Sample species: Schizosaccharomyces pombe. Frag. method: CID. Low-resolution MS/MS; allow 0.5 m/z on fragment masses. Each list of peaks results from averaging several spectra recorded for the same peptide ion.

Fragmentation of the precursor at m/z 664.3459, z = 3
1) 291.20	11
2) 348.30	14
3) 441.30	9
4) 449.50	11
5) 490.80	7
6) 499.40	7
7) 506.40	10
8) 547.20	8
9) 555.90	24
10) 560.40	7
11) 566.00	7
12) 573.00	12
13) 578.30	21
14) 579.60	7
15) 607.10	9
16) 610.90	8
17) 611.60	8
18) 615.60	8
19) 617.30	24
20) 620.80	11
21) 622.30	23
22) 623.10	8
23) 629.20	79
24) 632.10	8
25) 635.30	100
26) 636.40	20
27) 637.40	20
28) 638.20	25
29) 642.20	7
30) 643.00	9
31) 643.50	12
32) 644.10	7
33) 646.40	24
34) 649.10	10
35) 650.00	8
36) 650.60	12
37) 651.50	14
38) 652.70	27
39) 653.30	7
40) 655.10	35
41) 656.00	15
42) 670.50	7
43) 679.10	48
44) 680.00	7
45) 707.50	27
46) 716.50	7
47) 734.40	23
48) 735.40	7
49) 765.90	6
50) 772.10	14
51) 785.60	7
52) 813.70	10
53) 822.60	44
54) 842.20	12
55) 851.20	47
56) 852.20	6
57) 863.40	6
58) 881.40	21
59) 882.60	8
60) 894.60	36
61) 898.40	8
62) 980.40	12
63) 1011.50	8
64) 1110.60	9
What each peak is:
  291.20 y3
  348.30 y4
  441.30 y9 2+
  490.80 y10 2+
  506.40 b8 2+
  555.90 b9 2+
  578.30 y6
  617.30 y7-H2O
  629.20 b10 2+
  635.30 y7
  636.40 y7 isotope
  679.10 b11 2+
  707.50 b12 2+
  734.40 y8
  735.40 y8 isotope
  772.10 b13 2+
  822.60 b14 2+
  851.20 b15 2+
  863.40 y9-H2O
  881.40 y9 or b7-NH3
  894.60 b16 2+
  898.40 b7
  980.40 y10
  1011.50 b8
  1110.60 b9
Sequence: IYHENQIIVFVGETGSGK (confidence 0.99)
Formula: C90H139N23O28
Calculated mass: 1990.0160 Da
Matched intensity: 59%
Protein: Probable pre-mRNA-splicing factor ATP-dependent RNA helicase prp43 (prp43, O42945)
Position in protein: 87-104
Protein's organism: Schizosaccharomyces pombe
Residues the ladder does not order: I1-I7, G17-K18